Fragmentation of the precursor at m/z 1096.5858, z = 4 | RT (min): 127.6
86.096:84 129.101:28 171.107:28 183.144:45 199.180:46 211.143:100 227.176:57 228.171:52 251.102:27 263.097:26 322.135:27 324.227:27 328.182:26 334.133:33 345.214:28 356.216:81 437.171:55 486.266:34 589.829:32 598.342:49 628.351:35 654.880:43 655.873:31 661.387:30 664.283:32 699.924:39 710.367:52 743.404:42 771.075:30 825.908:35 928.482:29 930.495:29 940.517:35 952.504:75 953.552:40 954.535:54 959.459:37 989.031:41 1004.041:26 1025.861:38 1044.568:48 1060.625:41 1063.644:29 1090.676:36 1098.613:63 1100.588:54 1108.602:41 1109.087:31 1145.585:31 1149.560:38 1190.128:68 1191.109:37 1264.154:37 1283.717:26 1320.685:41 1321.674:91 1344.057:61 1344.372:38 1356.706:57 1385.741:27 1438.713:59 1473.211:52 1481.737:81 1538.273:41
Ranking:
1) LLEPIKEQFPIISYADFYQLAGVVAVEVTGGPEVPFHPGR (prob. 90%)
PTMs: none; Mass error: +3.4 ppm; Share of listed intensity explained: 40%; Protein: L-ascorbate peroxidase (APX, A0A2P1EDR3); Order not fixed by the main ion series: P4-F9, S13-Y14, A15-F17, L20-A21, G22-T29, G30-V34, P35-R40
Peak identities: imm. L/I (86.10) | a2 (199.18) | b2 (227.18) | PII internal (324.23) | b3 (356.22) | b10-NH3 2+ (589.83) | b10 2+ (598.34) | b11 2+ (654.88) | y6 (710.37) | PIKEQF internal (743.40) | y19 2+ (952.50) | y29 3+ (1025.86) | y21 2+ (1044.57) | b9 (1098.61) | y22 2+ (1108.60) | y11 (1149.56) | y23 2+ (1190.13) | y26 2+ (1356.71) | y28-NH3 2+ (1473.21) | y28 2+ (1481.74) | y29 2+ (1538.27)

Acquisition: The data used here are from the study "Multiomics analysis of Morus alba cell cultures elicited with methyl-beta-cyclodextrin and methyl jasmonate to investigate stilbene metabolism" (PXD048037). Species sampled: Morus alba. The sample: material: suspension culture cells; extract: total protein, phenol extraction, tryptic digest; time: 24 h. Proteolysis was carried out with trypsin. MS instrument: 6550 iFunnel Q-TOF LC/MS | fragmentation: CID.